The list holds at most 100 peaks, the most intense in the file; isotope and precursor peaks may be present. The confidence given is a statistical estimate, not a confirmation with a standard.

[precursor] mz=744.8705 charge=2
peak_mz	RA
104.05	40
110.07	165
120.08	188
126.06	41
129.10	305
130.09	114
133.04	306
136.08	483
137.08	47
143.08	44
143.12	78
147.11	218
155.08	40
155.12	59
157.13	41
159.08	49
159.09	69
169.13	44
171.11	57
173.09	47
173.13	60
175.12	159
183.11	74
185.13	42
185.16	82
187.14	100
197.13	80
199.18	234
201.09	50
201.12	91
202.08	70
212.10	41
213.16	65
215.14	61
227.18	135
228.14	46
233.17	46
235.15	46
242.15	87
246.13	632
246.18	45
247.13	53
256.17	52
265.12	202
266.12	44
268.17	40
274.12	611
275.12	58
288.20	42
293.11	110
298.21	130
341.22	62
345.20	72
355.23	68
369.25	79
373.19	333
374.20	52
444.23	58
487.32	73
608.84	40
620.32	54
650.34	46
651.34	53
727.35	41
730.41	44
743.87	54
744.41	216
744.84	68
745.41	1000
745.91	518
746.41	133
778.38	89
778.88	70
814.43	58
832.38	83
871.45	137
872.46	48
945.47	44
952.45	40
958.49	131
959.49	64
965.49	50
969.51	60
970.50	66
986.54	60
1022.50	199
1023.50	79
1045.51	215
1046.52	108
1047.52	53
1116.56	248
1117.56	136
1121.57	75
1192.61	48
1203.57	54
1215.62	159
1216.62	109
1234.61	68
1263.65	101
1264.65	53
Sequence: C(+57.02)LVASSGPDDQLVK - almost certain, 99%
Chemical formula: C62H105N17O23S
Calculated mass: 1487.7290 Da
Error: -1.7 ppm
Bond coverage: 9 of 13
Neutral mass: 1487.726 Da
Order not shown by the fragments: C1-L2, P8-D10, Q11-L12
Assigned peaks:
y1 147.11
y2 246.18
y4 487.32
y7 814.43
y8 871.45
y9 958.49
y10 1045.51
y11 1116.56
y12 1215.62
b2 274.12
b3 373.19
b4 444.23
y1-H2O 129.10
y1-NH3 130.09
a1 133.04
a2 246.13
a3 345.20
internal-QLV 341.22
a2+i 247.13
b2+i 275.12
b3+i 374.20
y8+i 872.46
y9+i 959.49
y10+i 1046.52
y10+2i 1047.52
y11+i 1117.56
y12+i 1216.62

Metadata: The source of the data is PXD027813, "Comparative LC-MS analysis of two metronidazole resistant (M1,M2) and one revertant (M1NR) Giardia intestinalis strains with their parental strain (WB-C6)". Derived from Giardia lamblia ATCC 50803. The sample: material: trophozoite cells; medium: TYI-S-33; strain: WB-C6; genotype: parental, metronidazole sensitive. Digestion was done with trypsin. MS instrument: Q Exactive Plus | fragmentation: HCD.